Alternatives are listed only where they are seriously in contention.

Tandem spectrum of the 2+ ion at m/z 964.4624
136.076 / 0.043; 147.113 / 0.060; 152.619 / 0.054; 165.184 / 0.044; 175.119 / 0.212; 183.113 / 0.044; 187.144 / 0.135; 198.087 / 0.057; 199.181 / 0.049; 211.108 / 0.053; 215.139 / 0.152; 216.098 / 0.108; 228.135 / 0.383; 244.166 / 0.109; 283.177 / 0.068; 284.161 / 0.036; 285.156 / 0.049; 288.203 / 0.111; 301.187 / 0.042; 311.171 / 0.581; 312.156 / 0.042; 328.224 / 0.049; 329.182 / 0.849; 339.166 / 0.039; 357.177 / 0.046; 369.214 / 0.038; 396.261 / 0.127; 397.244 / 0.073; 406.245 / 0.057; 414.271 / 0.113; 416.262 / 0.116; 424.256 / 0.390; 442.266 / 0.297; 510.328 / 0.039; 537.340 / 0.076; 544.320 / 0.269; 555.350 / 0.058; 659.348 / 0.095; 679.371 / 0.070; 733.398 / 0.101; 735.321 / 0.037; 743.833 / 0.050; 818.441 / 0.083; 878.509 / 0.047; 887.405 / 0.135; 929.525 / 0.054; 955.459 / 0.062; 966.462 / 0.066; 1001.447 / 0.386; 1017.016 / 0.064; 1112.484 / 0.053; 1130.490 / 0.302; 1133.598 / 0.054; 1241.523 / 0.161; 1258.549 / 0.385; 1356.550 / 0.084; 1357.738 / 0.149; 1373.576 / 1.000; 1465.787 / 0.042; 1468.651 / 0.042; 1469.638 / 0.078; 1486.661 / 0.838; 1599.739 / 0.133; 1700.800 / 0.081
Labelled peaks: 175.119 = y1 +R | 288.203 = y2 +L | 416.262 = y3 +Q | 544.320 = y4 +Q | 659.348 = y5 +D | 887.405 = y6 +C[+125.0477] | 1001.447 = y7 +N | 1130.490 = y8 +E | 1258.549 = y9 +Q | 1373.576 = y10 +D | 1486.661 = y11 +I | 743.833 = y11++ | 1599.739 = y12 +I | 1700.800 = y13 +T | 228.135 = b2 +LN | 329.182 = b3 +T | 442.266 = b4 +I | 555.350 = b5 +I | 1112.484 = y8-H2O | 1241.523 = y9-NH3 | 1356.550 = y10-NH3 | 1468.651 = y11-H2O | 1469.638 = y11-NH3 | 735.321 = y11-NH3++ | 211.108 = b2-NH3 | 311.171 = b3-H2O | 312.156 = b3-NH3 | 424.256 = b4-H2O | 537.340 = b5-H2O | 301.187 = a3 | 414.271 = a4 | 955.459 = parent-H2O++ | 187.144 = internal-TI-CO | 198.087 = internal-NT-H2O | 215.139 = internal-TI | 216.098 = internal-NT | 328.224 = internal-TII | 357.177 = internal-IDQ
Sequence: LNTIIDQENC[+125.0477]DQQLR, secure
Molecular formula: C79H130N24O30S
Error: -0.2 ppm
Matched intensity: 83%
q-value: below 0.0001
From protein: Integrator complex subunit 7 (defl, Q9VT41)
Protein positions: 505-519

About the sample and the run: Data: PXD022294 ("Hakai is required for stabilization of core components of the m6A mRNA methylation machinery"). This sample is of Drosophila melanogaster origin. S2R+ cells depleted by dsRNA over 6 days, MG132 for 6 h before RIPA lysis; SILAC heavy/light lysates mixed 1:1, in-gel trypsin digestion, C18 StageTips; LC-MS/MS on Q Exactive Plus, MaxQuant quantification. The sample: strain: S2R+; material: cells; genotype: control knockdown (lacZ dsRNA). The digestion used trypsin. Instrument: Q Exactive Plus (fragmentation by HCD).